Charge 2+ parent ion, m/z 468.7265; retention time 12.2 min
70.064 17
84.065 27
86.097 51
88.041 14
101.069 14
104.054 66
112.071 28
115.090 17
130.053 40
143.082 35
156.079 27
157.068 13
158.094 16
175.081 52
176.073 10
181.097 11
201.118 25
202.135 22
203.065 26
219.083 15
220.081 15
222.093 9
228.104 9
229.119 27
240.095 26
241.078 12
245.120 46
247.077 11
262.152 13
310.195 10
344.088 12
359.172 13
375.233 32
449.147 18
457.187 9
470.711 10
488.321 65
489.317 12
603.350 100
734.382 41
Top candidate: DSMDIISR
Confidence in the match: 0.99
Calculated mass: 935.4382 Da; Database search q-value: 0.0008; Protein: Ornithine aminotransferase, mitochondrial (410582, A0A7M7IW91); Measured neutral mass: 935.438 Da; Order not fixed by the main ion series: D1-S2, S7-R8
Annotation: 262.152 [y2]; 375.233 [y3]; 488.321 [y4]; 603.350 [y5]; 734.382 [y6]; 203.065 [b2]; 449.147 [b4]; 158.094 [y1-17]; 245.120 [y2-17]; 359.172 [y6-17^2+]; 88.041 [a1]; 219.083 [internal SM]; 229.119 [internal DI]; 247.077 [internal MD]; 86.097 [L/I immonium]; 104.054 [M immonium]; 489.317 [y4 isotope]

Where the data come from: The biological material was derived from Apis mellifera. Sample details: material: sperm; time: adult male, 2-3 weeks after emergence; method: MudPIT, strong cation exchange then C18, Agilent QTOF. The digestion used trypsin.